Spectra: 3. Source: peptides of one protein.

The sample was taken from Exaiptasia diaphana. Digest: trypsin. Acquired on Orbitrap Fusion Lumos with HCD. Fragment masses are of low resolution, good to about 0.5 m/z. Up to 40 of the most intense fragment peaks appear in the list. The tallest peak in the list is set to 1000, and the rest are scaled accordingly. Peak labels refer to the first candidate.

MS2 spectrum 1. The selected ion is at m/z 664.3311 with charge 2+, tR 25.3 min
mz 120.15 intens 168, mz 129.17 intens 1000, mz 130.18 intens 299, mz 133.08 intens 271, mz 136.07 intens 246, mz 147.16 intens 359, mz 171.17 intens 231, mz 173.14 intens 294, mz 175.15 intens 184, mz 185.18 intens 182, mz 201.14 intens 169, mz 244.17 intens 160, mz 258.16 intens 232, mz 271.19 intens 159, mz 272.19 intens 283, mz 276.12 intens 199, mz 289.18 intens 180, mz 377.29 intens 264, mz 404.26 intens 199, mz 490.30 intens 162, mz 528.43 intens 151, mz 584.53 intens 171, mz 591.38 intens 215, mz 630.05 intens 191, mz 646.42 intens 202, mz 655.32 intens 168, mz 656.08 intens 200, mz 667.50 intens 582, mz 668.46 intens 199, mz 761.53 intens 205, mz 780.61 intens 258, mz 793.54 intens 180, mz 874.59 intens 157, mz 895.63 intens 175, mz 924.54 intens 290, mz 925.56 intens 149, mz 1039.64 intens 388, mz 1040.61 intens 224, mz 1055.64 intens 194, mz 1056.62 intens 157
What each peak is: y1-H2O at 129.17; a1 at 133.08; imm Y at 136.07; y1 at 147.16; y2-H2O at 258.16; b2-H2O at 271.19; b2-NH3 at 272.19; y2 at 276.12; b2 at 289.18; y3 at 377.29; b3 at 404.26; y4 at 490.30; y10 2+ at 584.53; y5 at 591.38; p-H2O 2+ at 655.32; y7 at 761.53; y8 at 924.54; y8 iso1 at 925.56; y9 at 1039.64; y9 iso1 at 1040.61
Best match: C[Carbamidomethyl]KDYGITLTEK, firm, 99%

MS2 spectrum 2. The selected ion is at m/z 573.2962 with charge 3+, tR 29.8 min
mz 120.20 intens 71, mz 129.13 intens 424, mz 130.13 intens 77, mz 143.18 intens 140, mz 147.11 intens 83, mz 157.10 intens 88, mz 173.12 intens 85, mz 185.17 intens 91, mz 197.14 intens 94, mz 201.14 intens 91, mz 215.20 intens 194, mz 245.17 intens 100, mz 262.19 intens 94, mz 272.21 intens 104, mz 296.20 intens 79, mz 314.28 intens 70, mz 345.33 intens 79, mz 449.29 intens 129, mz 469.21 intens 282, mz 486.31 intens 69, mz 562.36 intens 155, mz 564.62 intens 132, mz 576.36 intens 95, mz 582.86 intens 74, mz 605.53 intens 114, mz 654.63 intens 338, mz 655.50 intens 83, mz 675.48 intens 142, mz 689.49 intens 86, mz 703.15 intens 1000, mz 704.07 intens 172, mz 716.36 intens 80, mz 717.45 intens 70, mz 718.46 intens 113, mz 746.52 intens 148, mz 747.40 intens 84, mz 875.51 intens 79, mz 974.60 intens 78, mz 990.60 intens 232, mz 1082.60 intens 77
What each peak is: y1-H2O at 157.10; b2-H2O at 197.14; b2 at 215.20; y2-NH3 at 245.17; y2 at 262.19; b3-H2O at 296.20; b3 at 314.28; y6 2+ at 345.33; y12 3+ at 469.21; b13 3+ at 486.31; y5 at 576.36; y11 2+ at 654.63; y6 at 689.49; y12 2+ at 703.15; y9 at 1082.60
Best match: [Acetyl]-ATVPPKYDDLGKESR, firm, 99%

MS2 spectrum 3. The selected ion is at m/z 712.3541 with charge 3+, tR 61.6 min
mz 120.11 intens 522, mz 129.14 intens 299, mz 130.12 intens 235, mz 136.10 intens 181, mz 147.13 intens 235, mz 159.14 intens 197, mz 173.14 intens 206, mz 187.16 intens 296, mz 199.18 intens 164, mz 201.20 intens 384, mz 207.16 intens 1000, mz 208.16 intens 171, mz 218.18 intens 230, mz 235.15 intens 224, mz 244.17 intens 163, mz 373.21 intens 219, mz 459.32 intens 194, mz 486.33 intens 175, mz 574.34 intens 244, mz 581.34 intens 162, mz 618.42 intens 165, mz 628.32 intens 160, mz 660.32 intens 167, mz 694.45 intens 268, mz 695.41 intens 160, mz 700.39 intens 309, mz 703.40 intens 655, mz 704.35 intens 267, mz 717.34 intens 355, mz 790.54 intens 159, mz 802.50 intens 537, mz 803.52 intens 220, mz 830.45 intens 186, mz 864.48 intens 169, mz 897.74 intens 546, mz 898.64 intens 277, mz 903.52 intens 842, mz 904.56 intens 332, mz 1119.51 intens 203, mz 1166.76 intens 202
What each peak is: y1-H2O at 129.14; y1 at 147.13; imm W at 159.14; y2 at 218.18; y4 at 459.32; y5 at 574.34; b5 at 618.42; y6 at 703.40; y6 iso1 at 704.35; b6 at 717.34; y7 at 802.50; y7 iso1 at 803.52; b7 at 830.45; y8 at 903.52; y8 iso1 at 904.56; b10 at 1119.51
Best match: WTTDNVLSSDITVEDQIAK, firm, 99%

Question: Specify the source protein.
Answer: Voltage-dependent anion-selective channel protein 2 (A0A913WQV4).

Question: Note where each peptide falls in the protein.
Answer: ATVPPKYDDLGKESR (2-16), CKDYGITLTEK (65-75), WTTDNVLSSDITVEDQIAK (76-94).

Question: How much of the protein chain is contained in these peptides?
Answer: Coverage = 45/284 residues = 16%.